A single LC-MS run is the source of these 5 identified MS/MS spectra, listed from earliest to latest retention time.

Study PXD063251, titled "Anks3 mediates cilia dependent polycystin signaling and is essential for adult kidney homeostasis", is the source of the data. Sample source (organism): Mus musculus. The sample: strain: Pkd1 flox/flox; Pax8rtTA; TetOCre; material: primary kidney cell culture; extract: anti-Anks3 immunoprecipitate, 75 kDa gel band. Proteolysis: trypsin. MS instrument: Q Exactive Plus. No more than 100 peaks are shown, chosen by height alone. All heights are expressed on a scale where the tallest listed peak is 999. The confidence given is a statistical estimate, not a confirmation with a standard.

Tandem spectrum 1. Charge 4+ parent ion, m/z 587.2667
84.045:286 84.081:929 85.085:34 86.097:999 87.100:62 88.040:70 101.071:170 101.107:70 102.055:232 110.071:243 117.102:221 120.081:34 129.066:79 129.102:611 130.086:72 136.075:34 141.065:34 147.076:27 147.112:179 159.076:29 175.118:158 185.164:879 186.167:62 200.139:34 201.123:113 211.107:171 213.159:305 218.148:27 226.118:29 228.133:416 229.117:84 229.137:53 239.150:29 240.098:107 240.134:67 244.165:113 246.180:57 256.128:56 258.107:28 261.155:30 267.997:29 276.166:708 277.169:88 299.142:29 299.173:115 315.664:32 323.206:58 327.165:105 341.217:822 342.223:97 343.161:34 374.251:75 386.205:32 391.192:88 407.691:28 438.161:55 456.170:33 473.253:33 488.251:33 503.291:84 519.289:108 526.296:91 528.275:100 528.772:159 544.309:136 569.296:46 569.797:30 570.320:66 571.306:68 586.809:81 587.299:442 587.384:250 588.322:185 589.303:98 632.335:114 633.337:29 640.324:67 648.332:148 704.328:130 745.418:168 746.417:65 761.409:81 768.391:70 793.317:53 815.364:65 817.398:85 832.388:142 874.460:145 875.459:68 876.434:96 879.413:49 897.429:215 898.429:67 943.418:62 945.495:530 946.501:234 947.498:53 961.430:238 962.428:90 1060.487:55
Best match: KQGEDNSHTQDTEDLEKDTR
Chance of being right: 0.90
Mods: none
Chemical formula: C92H148N30O42
Bond coverage: 7 of 19
Taxon: Mus musculus
Peak labels: 84.045 imm. E-H2O, 84.081 imm. K-NH3, 85.085 imm. K-NH3+i, 86.097 imm. L/I, 87.100 imm. L/I+i, 88.040 imm. D, 101.071 imm. Q, 101.107 a1, 102.055 imm. E, 110.071 imm. H, 120.081 b2-H2O^2, 175.118 y1, 239.150 b2-H2O, 240.134 b2-NH3, 276.166 y2, 277.169 y2+i, 315.664 y5-H2O^2, 391.192 y3, 519.289 y4, 648.332 y5, 761.409 y6, 793.317 b14^2, 876.434 y7, 943.418 y16-H2O^2

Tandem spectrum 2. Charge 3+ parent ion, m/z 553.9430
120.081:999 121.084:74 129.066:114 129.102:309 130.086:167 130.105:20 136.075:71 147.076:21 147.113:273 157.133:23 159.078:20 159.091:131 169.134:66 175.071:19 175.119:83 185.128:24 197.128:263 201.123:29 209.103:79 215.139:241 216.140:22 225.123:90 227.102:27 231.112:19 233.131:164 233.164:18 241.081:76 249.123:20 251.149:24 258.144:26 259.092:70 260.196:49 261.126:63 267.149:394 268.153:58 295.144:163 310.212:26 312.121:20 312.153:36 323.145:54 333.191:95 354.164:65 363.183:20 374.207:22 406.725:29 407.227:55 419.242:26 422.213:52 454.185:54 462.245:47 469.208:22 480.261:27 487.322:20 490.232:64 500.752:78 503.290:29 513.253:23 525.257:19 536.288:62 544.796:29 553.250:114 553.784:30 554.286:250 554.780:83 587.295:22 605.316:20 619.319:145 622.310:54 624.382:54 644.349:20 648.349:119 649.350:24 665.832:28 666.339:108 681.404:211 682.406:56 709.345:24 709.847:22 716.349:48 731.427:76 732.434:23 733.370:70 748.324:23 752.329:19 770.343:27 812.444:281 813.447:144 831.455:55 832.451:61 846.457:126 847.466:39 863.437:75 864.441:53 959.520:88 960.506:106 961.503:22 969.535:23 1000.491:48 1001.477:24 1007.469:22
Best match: EISSATAHSQPFAWK
Chance of being right: 0.99
Mods: none
Chemical formula: C75H110N20O23
Bond coverage: 8 of 14
Taxon: Mus musculus
Peak labels: 120.081 imm. F, 121.084 imm. F+i, 129.102 y1-H2O, 130.086 y1-NH3, 130.105 y1-H2O+i, 147.113 y1, 159.091 imm. W, 215.139 a2, 216.140 a2+i, 225.123 b2-H2O, 312.153 b3-H2O, 333.191 y2, 500.752 y8^2, 622.310 y11^2, 648.349 y5, 649.350 y5+i, 665.832 y12^2, 709.345 y13^2, 709.847 y13^2+i, 863.437 y7, 864.441 y7+i, 1000.491 y8
Likely co-fragmented peptide: FFMGHQVLK, 2+, precursor 553.79. Ions: 260.196 y2, 295.144 b2, 487.322 y4, 624.382 y5, 681.404 y6, 748.324 b6, 812.444 y7

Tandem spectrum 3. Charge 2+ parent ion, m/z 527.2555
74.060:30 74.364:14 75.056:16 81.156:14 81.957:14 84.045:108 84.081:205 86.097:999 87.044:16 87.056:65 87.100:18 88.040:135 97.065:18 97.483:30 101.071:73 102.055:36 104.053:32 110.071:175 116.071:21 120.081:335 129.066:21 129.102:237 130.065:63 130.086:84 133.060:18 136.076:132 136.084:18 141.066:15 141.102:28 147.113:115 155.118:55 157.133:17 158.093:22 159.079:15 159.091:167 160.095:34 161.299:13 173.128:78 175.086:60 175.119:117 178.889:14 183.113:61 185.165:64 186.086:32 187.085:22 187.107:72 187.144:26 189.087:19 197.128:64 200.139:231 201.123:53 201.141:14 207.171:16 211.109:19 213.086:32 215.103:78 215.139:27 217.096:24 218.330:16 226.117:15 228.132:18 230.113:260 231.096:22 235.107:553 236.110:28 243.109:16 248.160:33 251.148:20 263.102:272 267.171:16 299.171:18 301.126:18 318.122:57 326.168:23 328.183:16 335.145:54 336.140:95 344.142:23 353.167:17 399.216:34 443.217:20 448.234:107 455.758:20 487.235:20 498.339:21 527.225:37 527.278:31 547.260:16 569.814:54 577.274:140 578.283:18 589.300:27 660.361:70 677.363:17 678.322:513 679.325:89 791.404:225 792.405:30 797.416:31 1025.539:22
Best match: DFITEIC[+57.0215]R
Chance of being right: 0.99
Mods: carbamidomethylation on C7
Chemical formula: C45H72N12O15S
Bond coverage: 6 of 7
Taxon: Mus musculus
Peak labels: 74.060 imm. T, 84.045 imm. E-H2O, 86.097 imm. L/I, 87.100 imm. L/I+i, 88.040 a1, 102.055 imm. E, 120.081 imm. F, 158.093 y1-NH3, 175.119 y1, 187.144 internal IT-CO, 197.128 internal IT-H2O, 213.086 internal TE-H2O, 215.139 internal IT, 231.096 internal TE, 235.107 a2, 236.110 a2+i, 263.102 b2, 318.122 y2-NH3, 335.145 y2, 448.234 y3, 577.274 y4, 578.283 y4+i, 678.322 y5, 679.325 y5+i, 791.404 y6, 792.405 y6+i

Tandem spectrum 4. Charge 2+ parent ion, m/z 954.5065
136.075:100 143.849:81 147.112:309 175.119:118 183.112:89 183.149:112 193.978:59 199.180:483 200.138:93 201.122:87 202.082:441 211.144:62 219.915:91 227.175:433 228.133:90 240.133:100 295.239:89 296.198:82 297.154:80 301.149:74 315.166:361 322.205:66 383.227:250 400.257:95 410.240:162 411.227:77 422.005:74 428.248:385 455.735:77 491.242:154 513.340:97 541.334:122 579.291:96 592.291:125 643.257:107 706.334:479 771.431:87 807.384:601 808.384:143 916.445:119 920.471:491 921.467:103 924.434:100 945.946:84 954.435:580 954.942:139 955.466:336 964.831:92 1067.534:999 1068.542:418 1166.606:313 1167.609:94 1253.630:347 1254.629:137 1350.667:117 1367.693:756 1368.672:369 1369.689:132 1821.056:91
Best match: LLSNINSVFLTNTNTEK
Chance of being right: 0.99
Mods: none
Chemical formula: C83H138N22O29
Bond coverage: 12 of 16
Taxon: Mus musculus
Peak labels: 147.112 y1, 183.112 internal LS-H2O, 199.180 a2, 200.138 internal NI-CO, 201.122 internal LS, 202.082 internal SN, 227.175 b2, 228.133 internal NI, 296.198 b3-H2O, 297.154 internal LSN-H2O, 301.149 internal NSV, 315.166 internal LSN, 400.257 a4, 410.240 b4-H2O, 411.227 b4-NH3, 428.248 b4, 491.242 y4, 513.340 a5, 541.334 b5, 592.291 y5, 706.334 y6, 807.384 y7, 808.384 y7+i, 920.471 y8, 921.467 y8+i, 1067.534 y9, 1068.542 y9+i, 1166.606 y10, 1167.609 y10+i, 1253.630 y11, 1254.629 y11+i, 1350.667 y12-NH3, 1367.693 y12

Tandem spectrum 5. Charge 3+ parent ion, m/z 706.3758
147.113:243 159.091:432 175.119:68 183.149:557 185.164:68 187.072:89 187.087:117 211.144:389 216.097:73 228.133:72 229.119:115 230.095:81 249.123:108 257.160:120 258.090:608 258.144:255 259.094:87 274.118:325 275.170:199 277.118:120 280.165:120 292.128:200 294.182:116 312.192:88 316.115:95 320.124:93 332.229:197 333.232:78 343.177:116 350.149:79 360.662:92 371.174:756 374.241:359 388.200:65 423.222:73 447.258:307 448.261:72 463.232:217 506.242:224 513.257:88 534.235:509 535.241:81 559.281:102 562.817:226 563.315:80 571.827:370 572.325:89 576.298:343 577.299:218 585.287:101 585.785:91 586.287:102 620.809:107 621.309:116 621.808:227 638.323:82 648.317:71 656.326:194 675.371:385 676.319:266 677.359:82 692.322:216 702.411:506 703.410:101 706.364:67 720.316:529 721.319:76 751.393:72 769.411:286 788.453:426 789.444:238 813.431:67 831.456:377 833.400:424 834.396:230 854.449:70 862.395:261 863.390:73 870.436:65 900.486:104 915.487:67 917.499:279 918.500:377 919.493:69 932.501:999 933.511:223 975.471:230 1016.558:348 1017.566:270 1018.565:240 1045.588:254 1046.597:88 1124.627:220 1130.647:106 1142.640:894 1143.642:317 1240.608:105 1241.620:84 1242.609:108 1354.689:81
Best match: AAPC[+57.0215]IYWLPLTESQIVQK
Chance of being right: 0.99
Mods: carbamidomethylation on C4
Chemical formula: C98H153N23O27S
Bond coverage: 11 of 17
Taxon: Mus musculus
Peak labels: 147.113 y1, 159.091 imm. W, 257.160 y2-H2O, 258.144 y2-NH3, 275.170 y2, 294.182 internal PLT-H2O, 312.192 internal PLT, 371.174 internal PC[+57.0215]I, 374.241 y3, 463.232 internal IYW, 513.257 b5, 534.235 internal PC[+57.0215]IY, 535.241 internal PC[+57.0215]IY+i, 562.817 y10-H2O^2, 563.315 y10-H2O^2+i, 571.827 y10^2, 572.325 y10^2+i, 648.317 a6, 656.326 internal PLTESQ, 676.319 b6, 702.411 y6, 703.410 y6+i, 720.316 internal PC[+57.0215]IYW, 721.319 internal PC[+57.0215]IYW+i, 813.431 y7-H2O, 831.456 y7, 833.400 internal PC[+57.0215]IYWL, 834.396 a7, 862.395 b7, 915.487 y8-NH3, 932.501 y8, 933.511 y8+i, 975.471 b8, 1045.588 y9, 1046.597 y9+i, 1124.627 y10-H2O, 1142.640 y10, 1143.642 y10+i